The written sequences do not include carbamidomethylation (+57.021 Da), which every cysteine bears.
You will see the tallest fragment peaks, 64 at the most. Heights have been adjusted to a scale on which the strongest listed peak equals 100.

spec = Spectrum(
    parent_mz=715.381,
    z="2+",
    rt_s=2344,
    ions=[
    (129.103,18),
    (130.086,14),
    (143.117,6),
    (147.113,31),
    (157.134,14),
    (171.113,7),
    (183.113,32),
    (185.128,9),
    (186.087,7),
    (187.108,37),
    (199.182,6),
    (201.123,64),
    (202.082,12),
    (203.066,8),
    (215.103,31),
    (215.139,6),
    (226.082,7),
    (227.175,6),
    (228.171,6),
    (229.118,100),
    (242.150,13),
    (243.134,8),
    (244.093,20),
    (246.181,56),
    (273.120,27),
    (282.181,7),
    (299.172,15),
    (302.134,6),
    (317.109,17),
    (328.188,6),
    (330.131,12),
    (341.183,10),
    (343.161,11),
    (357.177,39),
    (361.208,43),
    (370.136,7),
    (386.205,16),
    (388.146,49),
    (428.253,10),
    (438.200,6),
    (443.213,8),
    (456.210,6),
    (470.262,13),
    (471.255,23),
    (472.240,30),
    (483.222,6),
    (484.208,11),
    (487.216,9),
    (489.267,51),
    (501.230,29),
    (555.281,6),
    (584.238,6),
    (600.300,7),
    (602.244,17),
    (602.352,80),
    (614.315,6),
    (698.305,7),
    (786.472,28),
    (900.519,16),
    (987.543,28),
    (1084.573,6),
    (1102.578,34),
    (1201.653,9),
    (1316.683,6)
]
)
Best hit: LDVDSNAIIQDVK
Estimated confidence: 99%
PTMs: none
Bond coverage: 11 of 12
Measured neutral mass: 1428.747 Da
Order taken from the database: A7-I8
Peak annotations:
- y_1, 147.113
- y_2, 246.181
- y_3, 361.208
- y_4, 489.267
- y_5, 602.352
- y_7, 786.472
- y_8, 900.519
- y_9, 987.543
- y_10, 1102.578
- y_11, 1201.653
- y_12, 1316.683
- b_2, 229.118
- b_3, 328.188
- b_4, 443.213
- y_1-H2O, 129.103
- y_1-NH3, 130.086
- y_2-H2O, 228.171
- y_4-H2O, 471.255
- y_4-NH3, 472.240
- y_10-H2O, 1084.573
- b_7-NH3, 698.305
- a_2, 201.123
- AI-CO internal, 157.134
- AI internal, 185.128
- NA internal, 186.087
- DV-CO internal, 187.108
- II-CO internal, 199.182
- SN internal, 202.082
- DS internal, 203.066
- DV internal, 215.103
- II internal, 227.175
- IQ internal, 242.150
- QD internal, 244.093
- SNA internal, 273.120
- NAI internal, 299.172
- VDS internal, 302.134
- DSN internal, 317.109
- DVD internal, 330.131
- QDV internal, 343.161
- IQD internal, 357.177
- SNAI internal, 386.205
- DSNA internal, 388.146
- IIQD internal, 470.262

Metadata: Sample conditions: run type: standard. Ion dissociation was performed by HCD. These are synthetic peptides, not a digest.